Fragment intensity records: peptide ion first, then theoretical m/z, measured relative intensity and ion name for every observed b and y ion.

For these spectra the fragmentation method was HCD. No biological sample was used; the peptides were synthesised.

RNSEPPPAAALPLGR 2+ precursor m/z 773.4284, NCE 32
[
1) 1389.7485[11] (y14)
2) 1371.7379[9] (b14)
3) 1275.7056[7] (y13)
4) 1104.5796[31] (b11)
5) 1059.6310[100] (y11)
6) 991.4955[12] (b10)
7) 962.5782[6] (y10)
8) 865.5254[4] (y9)
9) 849.4213[4] (b8)
10) 584.2787[3] (b5)
11) 530.3191[9] (y11++)
12) 496.2514[10] (b10++)
13) 487.2259[79] (b4)
14) 481.7927[6] (y10++)
15) 460.7329[10] (b9++)
16) 442.2773[11] (y4)
17) 389.6957[3] (b7++)
18) 358.1833[5] (b3)
19) 271.1513[4] (b2)
20) 175.1190[15] (y1)
]

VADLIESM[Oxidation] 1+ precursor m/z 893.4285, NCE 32
[
1) 641.3505[6] (b6)
2) 512.3079[10] (b5)
3) 495.2119[6] (y4)
4) 399.2238[57] (b4)
5) 382.1279[8] (y3)
6) 286.1397[100] (b3)
7) 253.0853[37] (y2)
8) 171.1128[8] (b2)
9) 166.0532[24] (y1)
]

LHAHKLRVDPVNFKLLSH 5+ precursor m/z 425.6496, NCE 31
[
1) 1070.6218[3] (b9)
2) 858.4832[5] (y7)
3) 744.4403[5] (y6)
4) 700.4253[2] (b6)
5) 690.8966[13] (b12++)
6) 634.8535[11] (y11++)
7) 633.8751[12] (b11++)
8) 625.3635[3] (y16+++)
9) 601.6844[2] (y15+++)
10) 597.3719[12] (y5)
11) 590.3493[3] (b15+++)
12) 584.3409[16] (b10++)
13) 555.9982[5] (y14+++)
14) 535.8145[18] (b9++)
15) 527.8058[30] (y9++)
16) 513.2998[5] (y13+++)
17) 479.2794[33] (y8++)
18) 469.2769[41] (y4)
19) 460.9335[1] (b12+++)
20) 429.7452[6] (y7++)
21) 428.7668[2] (b7++)
22) 423.5714[2] (y11+++)
23) 422.9192[1] (b11+++)
24) 389.8964[9] (b10+++)
25) 372.7238[4] (y6++)
26) 357.5454[39] (b9+++)
27) 356.1928[20] (y3)
28) 352.2063[5] (y9+++)
29) 322.1874[9] (b3)
30) 319.8554[16] (y8+++)
31) 299.1896[2] (y5++)
32) 294.1743[3] (b5++)
33) 251.1503[24] (b2)
34) 243.1088[44] (y2)
35) 235.1421[2] (y4++)
36) 230.1268[4] (b4++)
37) 156.0768[100] (y1)
]

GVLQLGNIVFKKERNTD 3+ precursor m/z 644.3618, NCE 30
[
1) 1136.6058[4] (y9)
2) 1037.5375[12] (y8)
3) 890.4690[9] (y7)
4) 887.9941[41] (y15++)
5) 831.4521[51] (y14++)
6) 767.4229[100] (y13++)
7) 762.3741[10] (y6)
8) 710.8808[81] (y12++)
9) 682.3701[7] (y11++)
10) 634.2791[4] (y5)
11) 625.3486[4] (y10++)
12) 568.8066[6] (y9++)
13) 568.3453[2] (b6)
14) 519.2723[6] (y8++)
15) 511.3239[3] (b5)
16) 505.2365[3] (y4)
17) 398.2398[8] (b4)
18) 270.1812[18] (b3)
19) 235.0925[5] (y2)
20) 157.0972[17] (b2)
21) 134.0448[10] (y1)
]

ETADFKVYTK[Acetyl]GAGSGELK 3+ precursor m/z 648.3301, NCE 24
[
1) 1251.6580[4] (y12)
2) 1152.5895[3] (y11)
3) 1055.5044[5] (b9)
4) 989.5262[8] (y10)
5) 907.4702[5] (y17++)
6) 888.4785[18] (y9)
7) 856.9464[61] (y16++)
8) 821.4278[35] (y15++)
9) 763.9143[25] (y14++)
10) 718.3730[100] (y8)
11) 690.3801[24] (y13++)
12) 661.3515[22] (y7)
13) 626.3326[5] (y12++)
14) 590.3144[43] (y6)
15) 533.2930[10] (y5)
16) 495.2667[14] (y10++)
17) 446.2609[4] (y4)
18) 444.7429[21] (y9++)
19) 260.1969[10] (y2)
20) 231.0975[10] (b2)
21) 147.1128[9] (y1)
]

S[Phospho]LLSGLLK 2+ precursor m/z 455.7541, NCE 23
[
1) 743.5026[11] (y7)
2) 630.4185[100] (y6)
3) 517.3344[70] (y5)
4) 430.3024[11] (y4)
5) 394.1738[9] (b3)
6) 373.2809[2] (y3)
7) 372.2549[1] (y7++)
8) 315.7129[12] (y6++)
9) 281.0897[7] (b2)
10) 260.1969[4] (y2)
11) 147.1128[6] (y1)
]

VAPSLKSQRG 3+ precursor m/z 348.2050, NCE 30
[
1) 775.4421[76] (y7)
2) 688.4100[47] (y6)
3) 575.3260[82] (y5)
4) 472.2696[14] (y9++)
5) 447.2310[100] (y4)
6) 436.7511[97] (y8++)
7) 388.2247[54] (y7++)
8) 360.1990[11] (y3)
9) 344.7086[14] (y6++)
10) 288.1666[24] (y5++)
11) 171.1128[35] (b2)
]

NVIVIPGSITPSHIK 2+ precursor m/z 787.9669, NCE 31
[
1) 1361.8151[5] (y13)
2) 1248.7311[14] (y12)
3) 1149.6626[17] (y11)
4) 1036.5786[100] (y10)
5) 939.5258[5] (y9)
6) 882.5043[2] (y8)
7) 795.4723[2] (y7)
8) 682.3882[5] (y6)
9) 581.3406[18] (y5)
10) 575.3350[3] (y11++)
11) 539.3552[4] (b5)
12) 518.7929[12] (y10++)
13) 426.2711[43] (b4)
14) 397.2558[2] (y3)
15) 327.2027[64] (b3)
16) 214.1186[33] (b2)
]

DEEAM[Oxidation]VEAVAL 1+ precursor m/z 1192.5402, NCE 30
[
1) 990.4084[14] (b9)
2) 891.3400[58] (b8)
3) 820.3029[40] (b7)
4) 691.2603[54] (b6)
5) 592.1919[98] (b5)
6) 445.1565[100] (b4)
7) 374.1194[39] (b3)
8) 245.0768[21] (b2)
]

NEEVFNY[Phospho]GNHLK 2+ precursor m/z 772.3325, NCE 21
[
1) 1397.5521[5] (b11)
2) 1300.5721[16] (y10)
3) 1284.4681[5] (b10)
4) 1171.5295[37] (y9)
5) 1072.4612[100] (y8)
6) 976.3448[6] (b7)
7) 925.3928[35] (y7)
8) 811.3499[15] (y6)
9) 650.7897[37] (y10++)
10) 619.2722[6] (b5)
11) 586.2684[5] (y9++)
12) 568.3202[19] (y5)
13) 472.2038[48] (b4)
14) 373.1354[60] (b3)
15) 244.0928[39] (b2)
16) 147.1128[5] (y1)
]